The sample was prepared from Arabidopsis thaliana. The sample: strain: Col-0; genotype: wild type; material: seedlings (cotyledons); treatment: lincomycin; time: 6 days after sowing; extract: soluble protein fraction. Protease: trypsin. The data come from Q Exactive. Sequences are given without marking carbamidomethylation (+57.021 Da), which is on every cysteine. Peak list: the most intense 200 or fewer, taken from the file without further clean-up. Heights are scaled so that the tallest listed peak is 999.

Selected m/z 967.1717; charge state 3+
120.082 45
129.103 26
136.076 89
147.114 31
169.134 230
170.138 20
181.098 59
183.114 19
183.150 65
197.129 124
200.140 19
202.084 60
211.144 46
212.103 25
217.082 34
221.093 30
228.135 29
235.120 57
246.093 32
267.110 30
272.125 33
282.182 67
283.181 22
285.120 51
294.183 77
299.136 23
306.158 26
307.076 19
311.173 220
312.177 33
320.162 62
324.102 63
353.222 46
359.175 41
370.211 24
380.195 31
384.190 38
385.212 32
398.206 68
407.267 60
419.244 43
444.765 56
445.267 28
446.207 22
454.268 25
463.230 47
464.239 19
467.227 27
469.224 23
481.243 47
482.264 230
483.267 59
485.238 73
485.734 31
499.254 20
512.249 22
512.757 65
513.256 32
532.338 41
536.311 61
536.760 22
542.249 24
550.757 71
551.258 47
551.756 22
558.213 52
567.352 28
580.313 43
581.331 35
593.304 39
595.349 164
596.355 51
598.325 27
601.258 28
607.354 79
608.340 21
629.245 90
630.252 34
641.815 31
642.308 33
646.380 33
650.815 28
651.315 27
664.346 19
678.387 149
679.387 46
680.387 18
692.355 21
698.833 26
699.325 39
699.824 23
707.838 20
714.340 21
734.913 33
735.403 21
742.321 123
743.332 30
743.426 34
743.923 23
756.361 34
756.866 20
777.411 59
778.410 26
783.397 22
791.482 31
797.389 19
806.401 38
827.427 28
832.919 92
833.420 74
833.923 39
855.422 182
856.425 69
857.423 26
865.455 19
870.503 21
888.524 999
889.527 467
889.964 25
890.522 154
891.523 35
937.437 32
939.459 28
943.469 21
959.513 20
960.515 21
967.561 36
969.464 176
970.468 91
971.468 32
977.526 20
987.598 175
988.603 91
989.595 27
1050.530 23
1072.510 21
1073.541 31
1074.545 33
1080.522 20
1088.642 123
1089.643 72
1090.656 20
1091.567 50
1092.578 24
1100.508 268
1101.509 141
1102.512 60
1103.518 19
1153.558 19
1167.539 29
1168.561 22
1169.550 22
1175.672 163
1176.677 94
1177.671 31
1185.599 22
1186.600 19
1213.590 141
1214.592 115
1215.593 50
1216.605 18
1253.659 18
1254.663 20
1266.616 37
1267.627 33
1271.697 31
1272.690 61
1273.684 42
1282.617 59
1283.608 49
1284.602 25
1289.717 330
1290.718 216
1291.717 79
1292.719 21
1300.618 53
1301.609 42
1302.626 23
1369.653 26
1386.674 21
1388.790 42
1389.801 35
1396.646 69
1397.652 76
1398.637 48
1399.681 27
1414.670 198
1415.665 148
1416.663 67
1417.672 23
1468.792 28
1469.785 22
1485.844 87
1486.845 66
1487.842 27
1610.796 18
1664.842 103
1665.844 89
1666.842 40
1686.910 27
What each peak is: 120.082 immonium F, 129.103 y1-H2O, 136.076 immonium Y, 147.114 y1, 169.134 PV-CO internal, 170.138 PV-CO internal iso1, 183.150 PI-CO internal, 197.129 PV internal, 200.140 IN-CO internal, 202.084 SN internal, 211.144 PI internal, 212.103 NP internal, 228.135 IN internal, 235.120 PH internal, 246.093 NM internal, 272.125 AAE internal, 282.182 PIA internal, 294.183 y2, 299.136 SNP internal, 306.158 PHA internal, 311.173 NPV internal, 312.177 NPV internal iso1, 324.102 b2, 353.222 PIAA internal, 359.175 INM internal, 385.212 STVP internal, 398.206 SNPV internal, 407.267 y3, 419.244 PHAL internal, 444.765 y8²⁺, 445.267 y8²⁺ iso1, 446.207 NMIS internal, 482.264 PIAAE internal, 483.267 PIAAE internal iso1, 485.238 b8²⁺, 499.254 PVNST internal, 536.311 y4, 542.249 b9-NH3²⁺, 550.757 b9²⁺, 551.258 b9²⁺ iso1, 551.756 b9²⁺ iso2, 558.213 b4, 595.349 PIAAEI internal, 596.355 PIAAEI internal iso1, 598.325 PVNSTV internal, 601.258 a5, 607.354 y5, 629.245 b5, 630.252 b5 iso1, 641.815 b11-H2O²⁺, 642.308 b11-NH3²⁺, 650.815 b11²⁺, 651.315 b11²⁺ iso1, 678.387 y6, 679.387 y6 iso1, 680.387 y6 iso2, 698.833 b12-H2O²⁺, 699.325 b12-NH3²⁺, 699.824 b12-NH3²⁺ iso1, 707.838 b12²⁺, 734.913 y14-NH3²⁺, 743.426 y14²⁺, 743.923 y14²⁺ iso1, 756.361 b13²⁺, 756.866 b13²⁺ iso1, 791.482 y7, 797.389 b14-NH3²⁺, 827.427 a7, 855.422 b7, 856.425 b7 iso1, 857.423 b7 iso2, 870.503 y8-H2O, 888.524 y8, 889.527 y8 iso1, 969.464 b8, 970.468 b8 iso1, 971.468 b8 iso2, 987.598 y9, 988.603 y9 iso1, 1072.510 a9, 1088.642 y10, 1089.643 y10 iso1, 1090.656 y10 iso2, 1100.508 b9, 1101.509 b9 iso1, 1102.512 b9 iso2, 1103.518 b9 iso3, 1175.672 y11, 1176.677 y11 iso1, 1177.671 y11 iso2, 1185.599 a10, 1186.600 a10 iso1, 1213.590 b10, 1214.592 b10 iso1, 1215.593 b10 iso2, 1216.605 b10 iso3, 1271.697 y12-H2O, 1272.690 y12-NH3, 1273.684 y12-NH3 iso1, 1282.617 b11-H2O, 1289.717 y12, 1290.718 y12 iso1, 1291.717 y12 iso2, 1292.719 y12 iso3, 1300.618 b11, 1386.674 a12, 1388.790 y13, 1389.801 y13 iso1, 1396.646 b12-H2O, 1397.652 b12-NH3, 1414.670 b12, 1415.665 b12 iso1, 1416.663 b12 iso2, 1417.672 b12 iso3, 1468.792 y14-NH3, 1469.785 y14-NH3 iso1, 1485.844 y14, 1486.845 y14 iso1, 1487.842 y14 iso2, 1610.796 b14, 1686.910 y16
Candidates, best first:
1) YCPHALINMISNPVNSTVPIAAEIFK, 99%
Chemical formula: C131H207N33O37S2; Calculated monoisotopic mass: 2898.4772 Da; Intensity explained: 76%; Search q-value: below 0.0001; Residues the ladder does not order: Y1-C2, P3-H4